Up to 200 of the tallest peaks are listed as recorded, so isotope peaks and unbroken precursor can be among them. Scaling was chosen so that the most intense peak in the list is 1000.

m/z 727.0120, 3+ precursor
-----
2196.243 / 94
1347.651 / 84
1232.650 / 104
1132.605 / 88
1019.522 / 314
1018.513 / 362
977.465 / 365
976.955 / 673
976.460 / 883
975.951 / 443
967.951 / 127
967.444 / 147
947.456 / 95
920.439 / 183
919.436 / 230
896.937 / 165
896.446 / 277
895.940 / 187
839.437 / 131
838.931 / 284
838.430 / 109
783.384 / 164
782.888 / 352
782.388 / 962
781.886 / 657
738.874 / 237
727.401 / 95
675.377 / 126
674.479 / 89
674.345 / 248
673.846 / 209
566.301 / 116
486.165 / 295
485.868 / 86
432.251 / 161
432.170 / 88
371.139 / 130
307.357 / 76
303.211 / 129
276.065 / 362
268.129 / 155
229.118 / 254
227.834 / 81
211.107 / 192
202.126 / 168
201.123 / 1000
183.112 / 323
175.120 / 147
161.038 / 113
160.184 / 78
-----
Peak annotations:
* 175.120 = y1
* 303.211 = y2
* 432.251 = y3
* 675.377 = y5
* 919.436 = y7
* 1018.513 = y8
* 566.301 = y9(2+)
* 1232.650 = y10
* 673.846 = y11(2+)
* 781.886 = y13(2+)
* 838.430 = y14(2+)
* 895.940 = y15(2+)
* 947.456 = y16(2+)
* 975.951 = y17(2+)
* 229.118 = b2
* 967.444 = y17-NH3(2+)
* 211.107 = b2-H2O
* 268.129 = b3-H2O
* 371.139 = b4-H2O
* 486.165 = b5-H2O
* 201.123 = a2
* 161.038 = int GC
* 276.065 = int GCD
* 432.170 = int SENT
* 202.126 = a2+i
* 674.345 = y11(2+)+i
* 782.388 = y13(2+)+i
* 782.888 = y13(2+)+2i
* 783.384 = y13(2+)+3i
* 896.446 = y15(2+)+i
* 920.439 = y7+i
* 967.951 = y17-NH3(2+)+i
* 976.460 = y17(2+)+i
* 976.955 = y17(2+)+2i
* 977.465 = y17(2+)+3i
* 1019.522 = y8+i
Candidates:
* EVGCDLSENTIVDEKDEKR	0.99
Elemental formula: C88H147N25O37S; Explained intensity: 85%; Cleavages seen: 14 of 18; Measured neutral mass: 2178.014 Da

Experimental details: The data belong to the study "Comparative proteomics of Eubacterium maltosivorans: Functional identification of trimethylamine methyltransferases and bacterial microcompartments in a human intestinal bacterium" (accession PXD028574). Taxon: Eubacterium maltosivorans. Proteolysis was carried out with trypsin. Measured on Orbitrap Exploris 480 (HCD).